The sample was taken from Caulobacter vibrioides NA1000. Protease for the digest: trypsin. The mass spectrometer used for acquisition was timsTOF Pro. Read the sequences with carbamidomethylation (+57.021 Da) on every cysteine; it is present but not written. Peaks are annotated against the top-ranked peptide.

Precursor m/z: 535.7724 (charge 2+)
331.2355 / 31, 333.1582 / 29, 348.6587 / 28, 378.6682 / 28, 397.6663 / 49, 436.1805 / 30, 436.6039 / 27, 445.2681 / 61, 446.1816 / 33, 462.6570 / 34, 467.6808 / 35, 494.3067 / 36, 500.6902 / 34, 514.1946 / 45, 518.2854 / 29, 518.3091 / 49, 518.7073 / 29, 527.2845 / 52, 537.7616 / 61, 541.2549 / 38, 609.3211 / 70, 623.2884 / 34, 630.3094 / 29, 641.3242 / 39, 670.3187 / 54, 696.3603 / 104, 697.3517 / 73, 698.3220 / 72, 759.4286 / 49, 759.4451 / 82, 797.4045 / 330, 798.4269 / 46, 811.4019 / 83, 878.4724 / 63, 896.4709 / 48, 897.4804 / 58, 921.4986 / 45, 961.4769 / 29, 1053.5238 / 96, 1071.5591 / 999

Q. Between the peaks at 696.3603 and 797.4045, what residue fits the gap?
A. The residue matching the gap of 101.0442 is threonine (T), residue mass 101.0477.

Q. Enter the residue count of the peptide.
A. A total of 10 residues.

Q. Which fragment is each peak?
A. 331.2355 y3 | 494.3067 y4 | 609.3211 y5 | 696.3603 y6 | 797.4045 y7 | 896.4709 y8 | 878.4724 y8-H2O

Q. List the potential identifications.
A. SSVTSDYALK, confident

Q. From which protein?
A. TonB-dependent receptor (CCNA_00827, A0A0H3C7W6), residues 359 to 368.

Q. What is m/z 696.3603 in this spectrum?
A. Ion: y6. m/z: 696.3603. Corresponds to the last 6 residues (SDYALK), charge 1+.

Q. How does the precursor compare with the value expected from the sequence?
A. We calculate m/z 535.7719, so the error is +1.0 ppm.

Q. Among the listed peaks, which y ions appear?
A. y3, y4, y5, y6, y7 and y8.